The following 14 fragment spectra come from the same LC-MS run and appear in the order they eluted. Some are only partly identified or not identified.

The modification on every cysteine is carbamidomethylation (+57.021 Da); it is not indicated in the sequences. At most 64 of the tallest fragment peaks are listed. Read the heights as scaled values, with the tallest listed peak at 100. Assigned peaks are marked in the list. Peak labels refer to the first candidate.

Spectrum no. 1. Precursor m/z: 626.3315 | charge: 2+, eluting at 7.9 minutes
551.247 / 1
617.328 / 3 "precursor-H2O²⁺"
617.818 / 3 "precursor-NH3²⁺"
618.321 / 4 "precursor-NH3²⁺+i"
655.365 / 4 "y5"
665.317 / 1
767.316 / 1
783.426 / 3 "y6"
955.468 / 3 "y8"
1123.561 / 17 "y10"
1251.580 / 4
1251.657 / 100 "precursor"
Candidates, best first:
1. KPAGDQPVFHR	probable
From protein: Beta-galactosidase (Amuc_1686, B2UM60)

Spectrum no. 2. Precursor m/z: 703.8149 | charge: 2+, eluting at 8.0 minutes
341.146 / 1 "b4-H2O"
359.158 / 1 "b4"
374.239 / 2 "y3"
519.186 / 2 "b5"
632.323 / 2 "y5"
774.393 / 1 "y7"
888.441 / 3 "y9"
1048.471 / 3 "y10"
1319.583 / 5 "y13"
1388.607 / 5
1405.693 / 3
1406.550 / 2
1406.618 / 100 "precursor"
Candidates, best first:
1. SPSSCGGAAEEINK	probable
From protein: 3-oxoacyl-[acyl-carrier-protein] reductase (Amuc_0994, B2UQT7)

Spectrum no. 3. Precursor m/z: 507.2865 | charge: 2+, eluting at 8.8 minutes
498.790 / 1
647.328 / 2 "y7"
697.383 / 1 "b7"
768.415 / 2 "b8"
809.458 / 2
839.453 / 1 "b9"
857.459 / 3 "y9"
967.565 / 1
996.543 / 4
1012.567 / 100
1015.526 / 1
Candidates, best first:
1. RPLMGAAAAR	probable
From protein: UDP-N-acetylmuramoyl-L-alanyl-D-glutamate--2,6-diaminopimelate ligase (murE, B2UPL3)

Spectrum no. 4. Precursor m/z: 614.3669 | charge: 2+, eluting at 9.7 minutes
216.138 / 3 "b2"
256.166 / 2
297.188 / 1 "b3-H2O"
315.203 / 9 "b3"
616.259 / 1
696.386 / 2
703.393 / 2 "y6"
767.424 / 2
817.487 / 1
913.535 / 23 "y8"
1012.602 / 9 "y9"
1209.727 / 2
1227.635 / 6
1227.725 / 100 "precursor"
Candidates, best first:
1. SKVPLKDELAK	probable
From protein: Carboxyl-terminal protease (Amuc_1631, B2UM07)

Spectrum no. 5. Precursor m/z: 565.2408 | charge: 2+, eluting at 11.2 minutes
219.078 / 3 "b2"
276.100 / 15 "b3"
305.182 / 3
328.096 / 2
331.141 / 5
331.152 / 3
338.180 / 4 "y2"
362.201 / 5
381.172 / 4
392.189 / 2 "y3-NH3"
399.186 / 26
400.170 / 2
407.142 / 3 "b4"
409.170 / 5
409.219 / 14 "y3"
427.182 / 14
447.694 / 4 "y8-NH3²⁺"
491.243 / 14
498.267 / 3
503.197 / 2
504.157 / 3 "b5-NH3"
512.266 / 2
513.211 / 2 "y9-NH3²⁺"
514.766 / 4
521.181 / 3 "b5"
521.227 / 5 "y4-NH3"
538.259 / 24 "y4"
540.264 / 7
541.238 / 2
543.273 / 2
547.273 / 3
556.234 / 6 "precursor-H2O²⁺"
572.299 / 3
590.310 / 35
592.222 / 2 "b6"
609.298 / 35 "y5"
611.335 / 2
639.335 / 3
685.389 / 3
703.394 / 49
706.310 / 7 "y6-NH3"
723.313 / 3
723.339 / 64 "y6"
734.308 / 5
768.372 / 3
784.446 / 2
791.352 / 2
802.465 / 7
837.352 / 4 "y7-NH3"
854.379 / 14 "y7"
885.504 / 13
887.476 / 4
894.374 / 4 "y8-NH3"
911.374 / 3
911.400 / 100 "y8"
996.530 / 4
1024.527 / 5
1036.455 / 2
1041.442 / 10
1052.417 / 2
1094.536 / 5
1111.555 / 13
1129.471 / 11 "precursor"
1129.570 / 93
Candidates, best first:
1. SMGMNAEAYR	secure
From protein: Asparagine--tRNA ligase (asnS, B2UPZ1)

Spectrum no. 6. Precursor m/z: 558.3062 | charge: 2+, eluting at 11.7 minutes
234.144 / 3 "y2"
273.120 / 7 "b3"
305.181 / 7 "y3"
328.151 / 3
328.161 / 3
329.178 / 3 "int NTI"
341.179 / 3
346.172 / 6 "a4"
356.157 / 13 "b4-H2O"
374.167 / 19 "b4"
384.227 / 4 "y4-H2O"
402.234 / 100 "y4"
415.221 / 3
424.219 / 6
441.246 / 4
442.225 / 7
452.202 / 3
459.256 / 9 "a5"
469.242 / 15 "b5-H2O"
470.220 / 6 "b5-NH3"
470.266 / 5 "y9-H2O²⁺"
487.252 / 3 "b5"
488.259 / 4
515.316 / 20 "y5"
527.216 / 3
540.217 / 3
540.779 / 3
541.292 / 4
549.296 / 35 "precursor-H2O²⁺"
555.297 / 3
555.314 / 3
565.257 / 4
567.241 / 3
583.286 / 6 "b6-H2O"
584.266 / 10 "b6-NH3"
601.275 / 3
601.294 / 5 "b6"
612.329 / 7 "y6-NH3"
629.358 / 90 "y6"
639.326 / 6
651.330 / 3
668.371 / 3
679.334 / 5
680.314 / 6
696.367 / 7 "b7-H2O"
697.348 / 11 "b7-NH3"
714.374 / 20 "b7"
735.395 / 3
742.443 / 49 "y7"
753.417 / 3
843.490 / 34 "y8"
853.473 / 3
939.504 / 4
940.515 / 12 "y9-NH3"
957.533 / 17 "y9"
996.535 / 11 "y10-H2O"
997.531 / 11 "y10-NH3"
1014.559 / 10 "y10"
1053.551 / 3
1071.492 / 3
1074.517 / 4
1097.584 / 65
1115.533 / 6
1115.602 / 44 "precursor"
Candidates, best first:
1. TGNTINIPASK	secure
From protein: Histone family protein DNA-binding protein (Amuc_1896, B2UNJ4)

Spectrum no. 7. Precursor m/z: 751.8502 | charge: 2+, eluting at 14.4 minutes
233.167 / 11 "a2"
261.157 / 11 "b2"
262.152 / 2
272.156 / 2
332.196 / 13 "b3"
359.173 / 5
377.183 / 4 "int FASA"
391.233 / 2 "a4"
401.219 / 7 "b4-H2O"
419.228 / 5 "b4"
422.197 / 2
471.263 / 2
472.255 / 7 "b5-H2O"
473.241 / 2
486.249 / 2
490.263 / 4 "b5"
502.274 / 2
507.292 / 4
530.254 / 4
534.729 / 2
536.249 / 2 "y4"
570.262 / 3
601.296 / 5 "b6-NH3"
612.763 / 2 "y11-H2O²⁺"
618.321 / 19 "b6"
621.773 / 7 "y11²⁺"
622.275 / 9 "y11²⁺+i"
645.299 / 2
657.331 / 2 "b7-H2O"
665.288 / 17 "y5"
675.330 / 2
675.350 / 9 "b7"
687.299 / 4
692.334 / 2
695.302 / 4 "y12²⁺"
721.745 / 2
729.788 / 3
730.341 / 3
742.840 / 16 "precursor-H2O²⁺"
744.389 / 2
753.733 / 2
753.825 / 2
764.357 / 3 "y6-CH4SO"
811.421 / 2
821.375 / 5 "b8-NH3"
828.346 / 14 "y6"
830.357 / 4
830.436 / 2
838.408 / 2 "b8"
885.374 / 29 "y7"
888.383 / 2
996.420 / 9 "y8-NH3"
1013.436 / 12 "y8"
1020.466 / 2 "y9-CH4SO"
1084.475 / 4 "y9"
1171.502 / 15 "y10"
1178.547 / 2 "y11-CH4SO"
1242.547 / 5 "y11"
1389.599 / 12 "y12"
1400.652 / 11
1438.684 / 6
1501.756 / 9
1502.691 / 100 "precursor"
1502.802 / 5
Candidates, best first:
1. LFASAQGYEDM[Oxidation]VR	secure
From protein: Tryptophan--tRNA ligase (trpS, B2ULC6)

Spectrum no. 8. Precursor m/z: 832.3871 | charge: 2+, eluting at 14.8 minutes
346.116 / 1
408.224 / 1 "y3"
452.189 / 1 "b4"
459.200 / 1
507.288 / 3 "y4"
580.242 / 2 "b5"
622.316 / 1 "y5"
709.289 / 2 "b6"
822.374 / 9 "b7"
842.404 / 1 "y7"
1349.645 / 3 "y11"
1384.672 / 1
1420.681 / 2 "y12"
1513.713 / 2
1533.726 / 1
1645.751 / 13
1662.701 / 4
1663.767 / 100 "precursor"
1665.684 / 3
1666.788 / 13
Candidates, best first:
1. ENAHQELGYDVFNK	probable
From protein: Translation initiation factor IF-3 (infC, B2UMJ5)

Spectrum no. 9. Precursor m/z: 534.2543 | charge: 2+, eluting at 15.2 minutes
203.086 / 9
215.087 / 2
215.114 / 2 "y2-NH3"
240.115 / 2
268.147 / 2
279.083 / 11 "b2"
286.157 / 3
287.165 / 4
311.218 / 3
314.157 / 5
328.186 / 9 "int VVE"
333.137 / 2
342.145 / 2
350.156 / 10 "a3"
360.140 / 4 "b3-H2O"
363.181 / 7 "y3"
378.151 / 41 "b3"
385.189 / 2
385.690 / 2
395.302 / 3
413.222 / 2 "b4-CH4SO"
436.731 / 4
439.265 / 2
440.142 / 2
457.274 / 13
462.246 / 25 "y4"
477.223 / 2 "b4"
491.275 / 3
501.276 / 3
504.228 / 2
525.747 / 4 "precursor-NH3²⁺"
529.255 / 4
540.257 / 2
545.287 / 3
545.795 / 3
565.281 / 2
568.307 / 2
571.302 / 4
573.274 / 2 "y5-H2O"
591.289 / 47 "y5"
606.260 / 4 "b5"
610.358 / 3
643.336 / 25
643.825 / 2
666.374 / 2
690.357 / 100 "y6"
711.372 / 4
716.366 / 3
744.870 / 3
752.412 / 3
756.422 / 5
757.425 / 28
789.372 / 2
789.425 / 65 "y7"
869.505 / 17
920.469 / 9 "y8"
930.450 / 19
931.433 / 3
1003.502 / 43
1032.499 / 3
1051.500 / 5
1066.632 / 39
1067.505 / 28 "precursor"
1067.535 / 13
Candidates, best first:
1. M[Oxidation]MVVEVMGR	secure
From protein: ATP-dependent 6-phosphofructokinase (pfkA, B2UL30)

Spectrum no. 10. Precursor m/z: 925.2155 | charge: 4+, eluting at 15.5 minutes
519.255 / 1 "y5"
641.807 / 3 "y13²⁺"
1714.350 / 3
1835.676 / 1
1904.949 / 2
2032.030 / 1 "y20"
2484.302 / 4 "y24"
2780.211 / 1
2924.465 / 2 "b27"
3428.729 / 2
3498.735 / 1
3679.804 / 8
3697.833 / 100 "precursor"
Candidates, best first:
1. EAAPHYTDTIDPELIKPTPKPTPPNAEPSAPGSMK	uncertain

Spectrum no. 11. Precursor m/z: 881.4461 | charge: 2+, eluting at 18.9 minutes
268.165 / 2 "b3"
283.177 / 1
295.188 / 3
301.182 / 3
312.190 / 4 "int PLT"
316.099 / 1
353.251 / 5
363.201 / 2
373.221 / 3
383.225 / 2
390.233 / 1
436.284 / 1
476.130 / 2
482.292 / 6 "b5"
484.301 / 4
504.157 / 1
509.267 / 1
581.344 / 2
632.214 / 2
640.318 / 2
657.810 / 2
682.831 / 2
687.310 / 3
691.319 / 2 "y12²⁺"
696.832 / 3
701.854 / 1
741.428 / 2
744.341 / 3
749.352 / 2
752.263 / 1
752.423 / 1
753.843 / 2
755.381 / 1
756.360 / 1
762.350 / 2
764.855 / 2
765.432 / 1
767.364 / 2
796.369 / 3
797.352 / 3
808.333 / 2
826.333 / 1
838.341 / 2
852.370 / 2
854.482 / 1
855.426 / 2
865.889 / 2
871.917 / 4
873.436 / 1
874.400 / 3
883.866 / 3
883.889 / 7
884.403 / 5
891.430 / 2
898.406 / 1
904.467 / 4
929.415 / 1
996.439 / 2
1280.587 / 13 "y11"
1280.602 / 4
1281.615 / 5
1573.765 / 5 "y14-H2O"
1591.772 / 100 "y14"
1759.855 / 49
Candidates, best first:
1. AVPLTPGQTLDMEAYR	favoured

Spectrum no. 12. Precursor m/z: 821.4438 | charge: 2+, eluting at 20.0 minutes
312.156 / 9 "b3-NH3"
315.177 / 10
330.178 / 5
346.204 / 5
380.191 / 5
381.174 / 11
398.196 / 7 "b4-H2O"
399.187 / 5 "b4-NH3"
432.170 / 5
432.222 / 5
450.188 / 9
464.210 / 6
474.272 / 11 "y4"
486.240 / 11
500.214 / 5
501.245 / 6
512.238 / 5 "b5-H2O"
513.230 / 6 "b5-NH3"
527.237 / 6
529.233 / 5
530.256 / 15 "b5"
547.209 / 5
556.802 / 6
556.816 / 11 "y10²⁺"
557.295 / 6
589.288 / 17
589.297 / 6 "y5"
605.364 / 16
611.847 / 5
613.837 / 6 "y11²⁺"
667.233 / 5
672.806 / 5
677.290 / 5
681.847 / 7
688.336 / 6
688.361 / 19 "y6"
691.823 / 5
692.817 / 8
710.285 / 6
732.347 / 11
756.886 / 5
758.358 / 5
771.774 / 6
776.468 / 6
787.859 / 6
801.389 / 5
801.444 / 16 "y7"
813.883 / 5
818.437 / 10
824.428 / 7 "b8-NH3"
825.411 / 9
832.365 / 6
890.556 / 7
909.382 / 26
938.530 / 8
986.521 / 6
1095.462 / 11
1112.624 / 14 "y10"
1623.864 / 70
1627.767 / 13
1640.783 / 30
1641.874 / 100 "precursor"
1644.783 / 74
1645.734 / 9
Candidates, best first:
1. QISSNPTLLVDIDAR	probable
From protein: Polypeptide-transport-associated domain protein FtsQ-type (Amuc_0662, B2UPW4)

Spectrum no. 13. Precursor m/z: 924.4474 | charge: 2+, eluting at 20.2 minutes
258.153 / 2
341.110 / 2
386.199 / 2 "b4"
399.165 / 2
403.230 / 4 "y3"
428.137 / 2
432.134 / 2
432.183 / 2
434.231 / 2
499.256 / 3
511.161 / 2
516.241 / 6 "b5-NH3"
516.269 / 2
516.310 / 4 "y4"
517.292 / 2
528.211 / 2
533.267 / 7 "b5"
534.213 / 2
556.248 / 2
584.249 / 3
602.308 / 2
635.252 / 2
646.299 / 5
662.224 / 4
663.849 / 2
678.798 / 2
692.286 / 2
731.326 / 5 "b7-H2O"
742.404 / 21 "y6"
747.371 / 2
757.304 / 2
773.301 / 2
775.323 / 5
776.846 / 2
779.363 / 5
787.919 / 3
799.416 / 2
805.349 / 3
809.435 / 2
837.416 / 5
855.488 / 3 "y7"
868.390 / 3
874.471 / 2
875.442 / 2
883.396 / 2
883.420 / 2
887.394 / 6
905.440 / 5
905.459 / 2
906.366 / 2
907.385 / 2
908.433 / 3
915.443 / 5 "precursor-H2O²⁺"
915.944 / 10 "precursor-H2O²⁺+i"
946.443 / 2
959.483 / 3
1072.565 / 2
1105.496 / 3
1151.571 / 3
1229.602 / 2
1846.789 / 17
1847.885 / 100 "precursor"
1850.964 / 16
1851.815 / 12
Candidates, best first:
1. ATVNFSEEDLPEIVER	probable
From protein: Peptidase U32 (Amuc_1288, B2URM8)

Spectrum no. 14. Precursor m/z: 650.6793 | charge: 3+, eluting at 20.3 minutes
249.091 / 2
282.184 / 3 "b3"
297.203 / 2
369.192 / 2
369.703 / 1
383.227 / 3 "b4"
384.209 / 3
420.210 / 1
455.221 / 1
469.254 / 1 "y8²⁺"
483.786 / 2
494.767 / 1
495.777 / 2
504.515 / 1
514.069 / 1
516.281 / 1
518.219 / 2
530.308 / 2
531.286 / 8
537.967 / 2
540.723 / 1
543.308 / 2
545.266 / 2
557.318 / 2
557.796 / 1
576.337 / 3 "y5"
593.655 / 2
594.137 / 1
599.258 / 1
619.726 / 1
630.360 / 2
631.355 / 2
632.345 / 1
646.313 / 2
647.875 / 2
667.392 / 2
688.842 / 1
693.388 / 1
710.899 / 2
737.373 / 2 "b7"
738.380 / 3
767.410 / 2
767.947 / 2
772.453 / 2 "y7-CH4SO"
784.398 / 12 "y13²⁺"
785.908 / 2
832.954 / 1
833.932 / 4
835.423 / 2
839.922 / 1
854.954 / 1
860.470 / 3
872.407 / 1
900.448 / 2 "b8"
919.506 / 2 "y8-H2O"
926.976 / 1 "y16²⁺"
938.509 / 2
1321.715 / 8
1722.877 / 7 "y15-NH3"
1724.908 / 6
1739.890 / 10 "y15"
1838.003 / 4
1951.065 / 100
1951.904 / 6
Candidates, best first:
1. PIATPEQYITM[Oxidation]LETAKK	secure
From protein: Fructose-bisphosphate aldolase (Amuc_0721, B2UQ23)
Further peaks fit a co-eluting peptide: LLDYIRPDVVHVLADGR, 3+, precursor 651.03. Ions: y5 531.286; y6 630.360; y7 767.410; y15 1724.908

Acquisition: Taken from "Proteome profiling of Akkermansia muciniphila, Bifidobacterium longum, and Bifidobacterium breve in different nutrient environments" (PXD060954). The material is from Akkermansia muciniphila ATCC BAA-835. Cell pellets lysed in 8 M urea, reduced, FASP alkylation and trypsin digestion, C18 ZipTip desalting; nanoElute C18 (25 cm Aurora) separation on a timsTOF Pro in positive DDA-PASEF mode; spectral counting (NSAF) quantification. Conditions of this sample: strain: ATCC BAA-835; treatment: monoculture; medium: BHI base medium; material: cell pellet; time: 24 h. Protease used: trypsin. Instrument | timsTOF Pro.